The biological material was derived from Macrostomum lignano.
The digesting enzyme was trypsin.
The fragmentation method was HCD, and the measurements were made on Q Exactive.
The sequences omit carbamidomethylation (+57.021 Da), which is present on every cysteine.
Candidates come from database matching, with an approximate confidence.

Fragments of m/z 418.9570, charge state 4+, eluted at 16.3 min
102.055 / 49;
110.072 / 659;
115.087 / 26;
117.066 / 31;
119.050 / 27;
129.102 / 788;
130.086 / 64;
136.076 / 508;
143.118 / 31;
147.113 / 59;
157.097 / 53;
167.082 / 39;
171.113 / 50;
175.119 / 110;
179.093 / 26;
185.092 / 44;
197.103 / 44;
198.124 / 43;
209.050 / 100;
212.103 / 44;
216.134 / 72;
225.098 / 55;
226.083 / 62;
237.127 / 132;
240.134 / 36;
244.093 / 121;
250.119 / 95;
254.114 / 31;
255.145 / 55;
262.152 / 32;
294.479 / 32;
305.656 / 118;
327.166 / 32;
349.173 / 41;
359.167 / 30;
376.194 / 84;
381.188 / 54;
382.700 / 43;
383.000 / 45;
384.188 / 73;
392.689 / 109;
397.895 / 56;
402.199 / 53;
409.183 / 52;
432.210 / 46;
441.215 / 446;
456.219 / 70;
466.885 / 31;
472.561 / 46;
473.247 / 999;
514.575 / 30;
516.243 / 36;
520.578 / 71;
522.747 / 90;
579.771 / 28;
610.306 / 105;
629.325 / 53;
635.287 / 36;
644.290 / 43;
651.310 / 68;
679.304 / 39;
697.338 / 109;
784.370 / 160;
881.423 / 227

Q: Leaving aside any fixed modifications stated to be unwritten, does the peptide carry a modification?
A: None.

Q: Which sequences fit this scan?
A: IGSKENYPSSHPNSR
Est. probability: 99%
Lower-ranked matches: -

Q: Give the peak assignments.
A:
y1 +R 175.119
y2 +S 262.152
y3 +N 376.194
y4 +P 473.247
y4++ 237.127
y5 +H 610.306
y5++ 305.656
y6 +S 697.338
y6++ 349.173
y7 +S 784.370
y7++ 392.689
y8 +P 881.423
y8++ 441.215
y8+++ 294.479
y9++ +Y 522.747
y10++ +N 579.771
y11++ +E 644.290
y12+++ +K 472.561
y14+++ +GS 520.578
b2 +IG 171.113
b6 629.325
y3-NH3 359.167
y4-NH3 456.219
y8-H2O++ 432.210
y11-H2O++ 635.287
b3-H2O 240.134
a2 143.118
int PS-CO 157.097
int PS-H2O 167.082
int PS 185.092
int SH-CO 197.103
int SK-H2O 198.124
int PN 212.103
int SK 216.134
int SH 225.098
int EN-H2O 226.083
int EN 244.093
int GSKE 402.199
int PSSH 409.183
immonium E 102.055
immonium H 110.072
immonium Y 136.076

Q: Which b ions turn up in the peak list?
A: b2 and b6.

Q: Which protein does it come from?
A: Uncharacterized protein (BOX15_Mlig007627g1, A0A267ENW8), residues 403 to 417; the same sequence is also encoded elsewhere (other genes: 2).